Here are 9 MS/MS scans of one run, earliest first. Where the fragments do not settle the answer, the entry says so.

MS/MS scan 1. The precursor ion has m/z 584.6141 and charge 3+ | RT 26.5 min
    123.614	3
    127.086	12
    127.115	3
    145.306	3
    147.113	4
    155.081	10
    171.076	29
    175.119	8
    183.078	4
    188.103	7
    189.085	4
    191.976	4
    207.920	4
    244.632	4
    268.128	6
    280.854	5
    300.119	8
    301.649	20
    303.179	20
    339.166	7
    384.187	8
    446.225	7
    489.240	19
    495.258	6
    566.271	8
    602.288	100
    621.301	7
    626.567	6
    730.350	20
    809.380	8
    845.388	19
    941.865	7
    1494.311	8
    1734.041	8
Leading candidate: GPP[+15.9949]GAVGSP[+15.9949]GVNGAP[+15.9949]GEAGR, 35%; alternatively other, 65%
Ions assigned:
    123.614	3 n/a
    127.086	12 a2
    127.115	3 n/a
    145.306	3 n/a
    147.113	4 n/a
    155.081	10 b2
    171.076	29 internal P[+15.9949]G
    175.119	8 y1
    183.078	4 n/a
    188.103	7 n/a
    189.085	4 n/a
    191.976	4 n/a
    207.920	4 n/a
    244.632	4 n/a
    268.128	6 b3
    280.854	5 n/a
    300.119	8 internal P[+15.9949]GE
    301.649	20 y6^2+
    303.179	20 y3
    339.166	7 internal PP[+15.9949]GA
    384.187	8 internal P[+15.9949]GVN
    446.225	7 n/a
    489.240	19 y5
    495.258	6 b6
    566.271	8 n/a
    602.288	100 y6
    621.301	7 b8-18
    626.567	6 n/a
    730.350	20 y8
    809.380	8 b10
    845.388	19 n/a
    941.865	7 n/a
    1494.311	8 n/a
    1734.041	8 n/a

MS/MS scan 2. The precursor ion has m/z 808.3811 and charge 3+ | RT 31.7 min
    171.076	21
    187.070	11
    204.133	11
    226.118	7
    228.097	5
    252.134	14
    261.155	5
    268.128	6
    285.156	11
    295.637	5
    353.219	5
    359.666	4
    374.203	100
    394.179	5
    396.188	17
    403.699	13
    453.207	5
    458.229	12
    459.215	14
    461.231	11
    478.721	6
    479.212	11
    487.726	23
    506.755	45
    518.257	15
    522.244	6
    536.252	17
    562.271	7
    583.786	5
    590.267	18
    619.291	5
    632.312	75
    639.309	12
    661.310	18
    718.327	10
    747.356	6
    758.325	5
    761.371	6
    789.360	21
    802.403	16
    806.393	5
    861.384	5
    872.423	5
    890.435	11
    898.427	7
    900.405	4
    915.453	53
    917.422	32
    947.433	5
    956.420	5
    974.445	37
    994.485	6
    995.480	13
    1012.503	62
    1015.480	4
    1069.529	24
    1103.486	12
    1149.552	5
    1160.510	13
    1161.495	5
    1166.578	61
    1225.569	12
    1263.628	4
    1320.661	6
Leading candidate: GEP[+15.9949]GPQGHAGAQGPPGPP[+15.9949]GINGSP[+15.9949]GGK, 70%; alternatively other, 30%
Ions assigned:
    171.076	21 internal P[+15.9949]G
    187.070	11 b2
    204.133	11 y2
    226.118	7 internal PQ
    228.097	5 internal P[+15.9949]GG
    252.134	14 internal GPP
    261.155	5 y3
    268.128	6 internal P[+15.9949]GP
    285.156	11 internal GIN
    295.637	5 n/a
    353.219	5 n/a
    359.666	4 n/a
    374.203	100 y4
    394.179	5 n/a
    396.188	17 internal P[+15.9949]GPQ
    403.699	13 n/a
    453.207	5 internal P[+15.9949]GPQG
    458.229	12 y10^2+
    459.215	14 n/a
    461.231	11 y5
    478.721	6 n/a
    479.212	11 b11-18^2+
    487.726	23 n/a
    506.755	45 y11^2+
    518.257	15 y6
    522.244	6 n/a
    536.252	17 n/a
    562.271	7 n/a
    583.786	5 y13^2+
    590.267	18 internal P[+15.9949]GPQGH
    619.291	5 n/a
    632.312	75 n/a
    639.309	12 n/a
    661.310	18 n/a
    718.327	10 n/a
    747.356	6 n/a
    758.325	5 b8-18
    761.371	6 n/a
    789.360	21 n/a
    802.403	16 y9
    806.393	5 n/a
    861.384	5 n/a
    872.423	5 n/a
    890.435	11 n/a
    898.427	7 y10-17
    900.405	4 n/a
    915.453	53 y10
    917.422	32 n/a
    947.433	5 n/a
    956.420	5 n/a
    974.445	37 n/a
    994.485	6 y11-18
    995.480	13 y11-17
    1012.503	62 y11
    1015.480	4 n/a
    1069.529	24 y12
    1103.486	12 b12
    1149.552	5 y13-17
    1160.510	13 b13
    1161.495	5 n/a
    1166.578	61 y13
    1225.569	12 n/a
    1263.628	4 y14
    1320.661	6 y15

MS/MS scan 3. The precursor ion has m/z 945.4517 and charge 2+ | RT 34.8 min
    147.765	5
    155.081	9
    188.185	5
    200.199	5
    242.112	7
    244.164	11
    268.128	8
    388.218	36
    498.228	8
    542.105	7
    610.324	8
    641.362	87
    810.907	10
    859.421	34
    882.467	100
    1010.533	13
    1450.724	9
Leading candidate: DGPP[+15.9949]GPAGNTGAPGSPGVSGPK, 40%; alternatively other, 60%
Ions assigned:
    147.765	5 n/a
    155.081	9 internal GP
    188.185	5 n/a
    200.199	5 n/a
    242.112	7 a3
    244.164	11 y2
    268.128	8 internal GPP[+15.9949]
    388.218	36 y4
    498.228	8 internal PAGNTG
    542.105	7 n/a
    610.324	8 n/a
    641.362	87 y7
    810.907	10 y19^2+
    859.421	34 y20^2+
    882.467	100 y10
    1010.533	13 y12
    1450.724	9 y17

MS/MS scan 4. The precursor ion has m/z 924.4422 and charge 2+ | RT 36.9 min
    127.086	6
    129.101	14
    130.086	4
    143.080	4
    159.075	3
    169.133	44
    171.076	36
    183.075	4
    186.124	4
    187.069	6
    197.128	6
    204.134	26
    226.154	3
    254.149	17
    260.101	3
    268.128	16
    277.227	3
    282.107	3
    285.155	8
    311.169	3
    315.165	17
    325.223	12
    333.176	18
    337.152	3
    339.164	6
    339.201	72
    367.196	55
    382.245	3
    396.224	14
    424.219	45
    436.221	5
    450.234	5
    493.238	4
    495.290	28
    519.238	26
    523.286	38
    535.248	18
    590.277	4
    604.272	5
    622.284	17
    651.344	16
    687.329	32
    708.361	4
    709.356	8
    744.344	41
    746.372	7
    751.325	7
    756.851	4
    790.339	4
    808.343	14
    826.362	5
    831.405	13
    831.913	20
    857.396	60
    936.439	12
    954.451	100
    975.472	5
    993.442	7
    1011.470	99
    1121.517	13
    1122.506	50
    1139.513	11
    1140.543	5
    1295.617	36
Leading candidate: GEP[+15.9949]GPVGVQGPP[+15.9949]GPAGEEGK, 75%; alternatively other, 25%
Ions assigned:
    127.086	6 n/a
    129.101	14 y1-18
    130.086	4 y1-17
    143.080	4 internal P[+15.9949]G-28
    159.075	3 a2
    169.133	44 internal PV-28
    171.076	36 internal P[+15.9949]G
    183.075	4 n/a
    186.124	4 y2-18
    187.069	6 b2
    197.128	6 internal PV
    204.134	26 y2
    226.154	3 n/a
    254.149	17 internal GPV
    260.101	3 n/a
    268.128	16 internal P[+15.9949]GP
    277.227	3 n/a
    282.107	3 b3-18
    285.155	8 internal GVQ
    311.169	3 internal GPVG
    315.165	17 y3-18
    325.223	12 n/a
    333.176	18 y3
    337.152	3 n/a
    339.164	6 internal P[+15.9949]GPA
    339.201	72 n/a
    367.196	55 internal P[+15.9949]GPV
    382.245	3 n/a
    396.224	14 n/a
    424.219	45 internal P[+15.9949]GPVG
    436.221	5 n/a
    450.234	5 n/a
    493.238	4 internal PP[+15.9949]GPAG
    495.290	28 n/a
    519.238	26 y5
    523.286	38 internal P[+15.9949]GPVGV
    535.248	18 b6-18
    590.277	4 y6
    604.272	5 n/a
    622.284	17 n/a
    651.344	16 n/a
    687.329	32 y7
    708.361	4 n/a
    709.356	8 b8
    744.344	41 y8
    746.372	7 y16^2+
    751.325	7 n/a
    756.851	4 n/a
    790.339	4 n/a
    808.343	14 n/a
    826.362	5 n/a
    831.405	13 y18^2+
    831.913	20 y18^2+ 13C
    857.396	60 y9
    936.439	12 y10-18
    954.451	100 y10
    975.472	5 n/a
    993.442	7 n/a
    1011.470	99 y11
    1121.517	13 y12-18
    1122.506	50 y12-17
    1139.513	11 n/a
    1140.543	5 n/a
    1295.617	36 y14

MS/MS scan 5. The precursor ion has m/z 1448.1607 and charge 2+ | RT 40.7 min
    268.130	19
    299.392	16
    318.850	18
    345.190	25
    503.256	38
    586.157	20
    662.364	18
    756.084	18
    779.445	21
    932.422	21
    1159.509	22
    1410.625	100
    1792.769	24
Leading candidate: GPP[+15.9949]GP[+15.9949]VGPPGSNGPVGEPGPEGP[+15.9949]AGNDGTP[+15.9949]GR, 10%; alternatively GP[+15.9949]PGPVGPP[+15.9949]GSNGPVGEPGPEGP[+15.9949]AGNDGTP[+15.9949]GR, 10%; alternatively GPPGP[+15.9949]VGPP[+15.9949]GSNGPVGEPGPEGP[+15.9949]AGNDGTP[+15.9949]GR, 5%; alternatively GP[+15.9949]P[+15.9949]GPVGPPGSNGPVGEPGPEGP[+15.9949]AGNDGTP[+15.9949]GR, 5%; alternatively other, 70%
These differ only in where the modification sits.
Ions assigned (best match):
    268.130	19 b3
    299.392	16 n/a
    318.850	18 n/a
    345.190	25 y3
    503.256	38 y5
    586.157	20 n/a
    662.364	18 n/a
    756.084	18 n/a
    779.445	21 n/a
    932.422	21 n/a
    1159.509	22 y12
    1410.625	100 y15
    1792.769	24 n/a

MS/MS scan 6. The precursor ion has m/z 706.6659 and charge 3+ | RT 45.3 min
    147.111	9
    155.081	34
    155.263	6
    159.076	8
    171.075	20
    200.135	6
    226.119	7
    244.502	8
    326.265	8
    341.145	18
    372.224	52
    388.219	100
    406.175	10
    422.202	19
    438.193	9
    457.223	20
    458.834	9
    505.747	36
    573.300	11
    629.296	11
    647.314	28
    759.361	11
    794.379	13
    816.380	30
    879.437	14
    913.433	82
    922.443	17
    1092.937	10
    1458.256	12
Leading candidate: GEPGPP[+15.9949]GPAGFAGPPGADGQP[+15.9949]GAK, 30%; alternatively other, 70%
Ions assigned:
    147.111	9 y1
    155.081	34 internal PG
    155.263	6 n/a
    159.076	8 a2
    171.075	20 internal P[+15.9949]G
    200.135	6 n/a
    226.119	7 internal GPA
    244.502	8 n/a
    326.265	8 n/a
    341.145	18 b4
    372.224	52 n/a
    388.219	100 y4
    406.175	10 n/a
    422.202	19 internal PGPP[+15.9949]G
    438.193	9 b5
    457.223	20 y10^2+
    458.834	9 n/a
    505.747	36 y11^2+
    573.300	11 y6
    629.296	11 n/a
    647.314	28 n/a
    759.361	11 y8
    794.379	13 n/a
    816.380	30 y9
    879.437	14 n/a
    913.433	82 y10
    922.443	17 n/a
    1092.937	10 n/a
    1458.256	12 n/a

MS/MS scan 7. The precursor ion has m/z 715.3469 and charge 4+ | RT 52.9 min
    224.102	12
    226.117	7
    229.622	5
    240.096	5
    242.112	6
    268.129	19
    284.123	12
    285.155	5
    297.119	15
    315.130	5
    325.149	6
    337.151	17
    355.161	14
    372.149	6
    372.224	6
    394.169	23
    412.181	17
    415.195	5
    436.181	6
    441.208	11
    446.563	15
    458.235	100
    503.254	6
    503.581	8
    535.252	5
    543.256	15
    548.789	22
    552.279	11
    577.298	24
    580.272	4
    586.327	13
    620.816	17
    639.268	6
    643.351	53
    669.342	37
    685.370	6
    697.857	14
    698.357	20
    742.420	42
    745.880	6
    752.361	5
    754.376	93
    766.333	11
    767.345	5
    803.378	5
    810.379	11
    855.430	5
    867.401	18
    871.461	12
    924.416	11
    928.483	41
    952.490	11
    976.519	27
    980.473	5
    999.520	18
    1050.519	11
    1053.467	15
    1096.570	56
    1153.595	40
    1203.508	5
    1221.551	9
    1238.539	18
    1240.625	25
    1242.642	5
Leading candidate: GEQGPP[+15.9949]GPP[+15.9949]GFQGLP[+15.9949]GPSGPAGEVGKPGER, 65%; alternatively other, 35%
Ions assigned:
    224.102	12 internal GPS-18
    226.117	7 internal GPA
    229.622	5 y4^2+
    240.096	5 n/a
    242.112	6 internal GPS
    268.129	19 internal GPP[+15.9949]
    284.123	12 internal PGE
    285.155	5 y5-17^2+
    297.119	15 b3-18
    315.130	5 b3
    325.149	6 internal GPP[+15.9949]G
    337.151	17 n/a
    355.161	14 internal P[+15.9949]GPS
    372.149	6 b4
    372.224	6 n/a
    394.169	23 n/a
    412.181	17 internal EQGP
    415.195	5 internal PP[+15.9949]GF
    436.181	6 n/a
    441.208	11 y4-17
    446.563	15 y14^3+
    458.235	100 y4
    503.254	6 y16^3+
    503.581	8 n/a
    535.252	5 internal PP[+15.9949]GPP[+15.9949]G
    543.256	15 internal PP[+15.9949]GFQ
    548.789	22 y11^2+
    552.279	11 n/a
    577.298	24 y12^2+
    580.272	4 n/a
    586.327	13 y5
    620.816	17 y13^2+
    639.268	6 b7
    643.351	53 y6
    669.342	37 y14^2+
    685.370	6 n/a
    697.857	14 y15^2+
    698.357	20 y15^2+ 13C
    742.420	42 y7
    745.880	6 n/a
    752.361	5 n/a
    754.376	93 y16^2+
    766.333	11 n/a
    767.345	5 n/a
    803.378	5 n/a
    810.379	11 n/a
    855.430	5 n/a
    867.401	18 n/a
    871.461	12 y8
    924.416	11 n/a
    928.483	41 y9
    952.490	11 n/a
    976.519	27 n/a
    980.473	5 n/a
    999.520	18 y10
    1050.519	11 n/a
    1053.467	15 b11
    1096.570	56 y11
    1153.595	40 y12
    1203.508	5 n/a
    1221.551	9 n/a
    1238.539	18 b13
    1240.625	25 y13
    1242.642	5 n/a

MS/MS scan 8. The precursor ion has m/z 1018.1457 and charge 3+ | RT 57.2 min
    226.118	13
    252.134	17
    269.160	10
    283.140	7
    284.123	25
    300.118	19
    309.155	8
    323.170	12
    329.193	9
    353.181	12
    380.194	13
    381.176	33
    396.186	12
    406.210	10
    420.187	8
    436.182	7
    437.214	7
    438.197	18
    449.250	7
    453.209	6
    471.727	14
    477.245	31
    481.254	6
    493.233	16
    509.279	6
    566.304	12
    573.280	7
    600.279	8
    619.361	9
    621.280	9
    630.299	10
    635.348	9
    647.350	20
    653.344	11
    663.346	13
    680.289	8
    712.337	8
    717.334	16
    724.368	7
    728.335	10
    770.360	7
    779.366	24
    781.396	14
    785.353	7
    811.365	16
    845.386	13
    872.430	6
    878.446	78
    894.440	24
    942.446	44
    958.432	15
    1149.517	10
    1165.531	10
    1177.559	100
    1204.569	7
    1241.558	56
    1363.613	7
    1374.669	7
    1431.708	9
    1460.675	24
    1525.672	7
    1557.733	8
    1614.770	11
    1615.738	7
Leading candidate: GLP[+15.9949]GPPGAPGPQGFQGPPGEP[+15.9949]GEPGASGPM[+15.9949]GPR, 25%; alternatively GLPGPPGAP[+15.9949]GPQGFQGPPGEP[+15.9949]GEPGASGPM[+15.9949]GPR, 5%; alternatively other, 70%
These differ only in where the modification sits.
Ions assigned (best match):
    226.118	13 internal PGA
    252.134	17 internal GPP
    269.160	10 n/a
    283.140	7 internal GPQ
    284.123	25 internal PGE
    300.118	19 internal GEP[+15.9949]
    309.155	8 internal GPPG
    323.170	12 b4-18
    329.193	9 y3
    353.181	12 n/a
    380.194	13 internal PGPQ
    381.176	33 internal PPGE
    396.186	12 n/a
    406.210	10 n/a
    420.187	8 n/a
    436.182	7 n/a
    437.214	7 internal PGPQG
    438.197	18 n/a
    449.250	7 n/a
    453.209	6 n/a
    471.727	14 y10^2+
    477.245	31 internal PPGAPG
    481.254	6 n/a
    493.233	16 n/a
    509.279	6 y5-64
    566.304	12 y6-64
    573.280	7 y5
    600.279	8 n/a
    619.361	9 n/a
    621.280	9 y13^2+
    630.299	10 y6
    635.348	9 a8
    647.350	20 n/a
    653.344	11 n/a
    663.346	13 b8
    680.289	8 n/a
    712.337	8 n/a
    717.334	16 y7
    724.368	7 y8-64
    728.335	10 n/a
    770.360	7 y8-18
    779.366	24 y17-64^2+
    781.396	14 y9-64
    785.353	7 n/a
    811.365	16 y17^2+
    845.386	13 y9
    872.430	6 n/a
    878.446	78 y10-64
    894.440	24 n/a
    942.446	44 y10
    958.432	15 n/a
    1149.517	10 n/a
    1165.531	10 n/a
    1177.559	100 y13-64
    1204.569	7 n/a
    1241.558	56 y13
    1363.613	7 y15-64
    1374.669	7 b15
    1431.708	9 b16
    1460.675	24 y16-64
    1525.672	7 n/a
    1557.733	8 y17-64
    1614.770	11 n/a
    1615.738	7 n/a

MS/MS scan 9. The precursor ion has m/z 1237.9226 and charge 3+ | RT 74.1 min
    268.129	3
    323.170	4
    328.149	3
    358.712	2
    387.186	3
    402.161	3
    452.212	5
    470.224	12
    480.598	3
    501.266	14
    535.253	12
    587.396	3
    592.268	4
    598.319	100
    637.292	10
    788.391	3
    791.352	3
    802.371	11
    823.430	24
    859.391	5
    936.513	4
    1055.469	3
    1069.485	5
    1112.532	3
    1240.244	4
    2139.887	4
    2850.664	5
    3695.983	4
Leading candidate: TGDAGPVGPP[+15.9949]GP[+15.9949]P[+15.9949]GPPGPP[+15.9949]GPPSAGFDFSFLPQPPQEK, 10%; alternatively TGDAGPVGP[+15.9949]P[+15.9949]GPP[+15.9949]GPPGPP[+15.9949]GPPSAGFDFSFLPQPPQEK, 10%; alternatively TGDAGPVGPP[+15.9949]GP[+15.9949]P[+15.9949]GPP[+15.9949]GPPGPPSAGFDFSFLPQPPQEK, 10%; alternatively TGDAGPVGP[+15.9949]P[+15.9949]GPP[+15.9949]GPP[+15.9949]GPPGPPSAGFDFSFLPQPPQEK, 10%; alternatively other, 60%
These differ only in where the modification sits.
Ions assigned (best match):
    268.129	3 internal GPP[+15.9949]
    323.170	4 internal PQP
    328.149	3 n/a
    358.712	2 n/a
    387.186	3 y3-17
    402.161	3 b5
    452.212	5 internal PPQE
    470.224	12 n/a
    480.598	3 n/a
    501.266	14 y4
    535.253	12 internal P[+15.9949]P[+15.9949]GPPG
    587.396	3 n/a
    592.268	4 n/a
    598.319	100 y5
    637.292	10 b8-18
    788.391	3 n/a
    791.352	3 n/a
    802.371	11 n/a
    823.430	24 y7
    859.391	5 n/a
    936.513	4 y8
    1055.469	3 n/a
    1069.485	5 n/a
    1112.532	3 n/a
    1240.244	4 n/a
    2139.887	4 n/a
    2850.664	5 n/a
    3695.983	4 n/a

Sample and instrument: Sample origin: Homo sapiens. Cryo-milled skin was extracted step-wise into a cellular fraction (NaCl/CHAPS), a soluble ECM fraction (chaotrope) and an insoluble ECM fraction (CNBr digest). Each fraction was digested by FASP with trypsin and analysed by nanoLC C18 120-min gradient on an LTQ Orbitrap Velos with top-20 CID. Experimental condition: material: skin, forearm (sun-exposed); extract: insoluble ECM fraction (CNBr digest). The digest was prepared with trypsin. The measurements used LTQ Orbitrap Velos as the mass spectrometer and HCD for fragmentation.